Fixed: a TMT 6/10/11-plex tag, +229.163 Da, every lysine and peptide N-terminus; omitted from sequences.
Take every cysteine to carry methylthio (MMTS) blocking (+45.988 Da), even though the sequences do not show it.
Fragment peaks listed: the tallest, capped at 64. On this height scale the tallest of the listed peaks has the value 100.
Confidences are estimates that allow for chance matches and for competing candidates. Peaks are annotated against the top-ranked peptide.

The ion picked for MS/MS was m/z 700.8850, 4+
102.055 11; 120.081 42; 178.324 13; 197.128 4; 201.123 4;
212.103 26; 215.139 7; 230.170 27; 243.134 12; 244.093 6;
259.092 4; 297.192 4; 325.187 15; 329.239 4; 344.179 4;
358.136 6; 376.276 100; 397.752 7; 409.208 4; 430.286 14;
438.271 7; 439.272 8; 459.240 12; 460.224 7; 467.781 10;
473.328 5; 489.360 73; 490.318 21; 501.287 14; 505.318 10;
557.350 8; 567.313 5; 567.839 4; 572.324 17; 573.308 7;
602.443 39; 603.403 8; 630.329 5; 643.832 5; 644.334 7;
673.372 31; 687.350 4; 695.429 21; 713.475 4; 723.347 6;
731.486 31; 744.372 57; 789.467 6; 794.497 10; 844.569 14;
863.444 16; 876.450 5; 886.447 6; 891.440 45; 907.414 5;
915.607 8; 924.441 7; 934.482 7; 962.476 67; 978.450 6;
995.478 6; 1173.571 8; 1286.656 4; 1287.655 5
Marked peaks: {"376.276": "y1 +K", "489.360": "y2 +L", "602.443": "y3 +L", "731.486": "y4 +E", "844.569": "y5 +L", "915.607": "y6 +A", "329.239": "b1 +V", "501.287": "b3 +GD", "630.329": "b4 +E", "687.350": "b5 +G", "744.372": "b6 +G", "891.440": "b7 +F", "962.476": "b8 +A", "1173.571": "b10 +PN", "1286.656": "b11 +I", "713.475": "y4-H2O", "863.444": "a7", "934.482": "a8", "212.103": "int PN", "215.139": "int LE-CO", "243.134": "int LE", "244.093": "int EN", "325.187": "int PNI", "358.136": "int ENN", "438.271": "int PNIL", "567.313": "int PNILE", "102.055": "imm E", "120.081": "imm F", "230.170": "whole tag", "1287.655": "b11 isotope"}
Candidate: VGDEGGFAPNILENNEALELLK
Probability: 0.99
PTMs: only the fixed ones | Molecular formula: C119[13C]8H204N28[15N]2O40 | Calculated mass: 2799.5060 Da | Cleavages seen: 15 of 21 | Protein: Beta-enolase (Eno3, P21550) | Position in protein: 207-228 | Taxon: Mus musculus | Observed mass: 2799.511 Da | Termini: one end was not made by the enzyme

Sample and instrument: The biological source of the sample is Mus musculus. Sample details: strain: C57BL/6J; material: quadriceps muscle; extract: TiO2 phosphopeptide enrichment (acetyl-lysine flow-through); sex: male; mixed groups: young, aged, aged + Corylin, pooled reference. The protein sample was treated with trypsin for digestion. Acquisition was done on Orbitrap Fusion Lumos.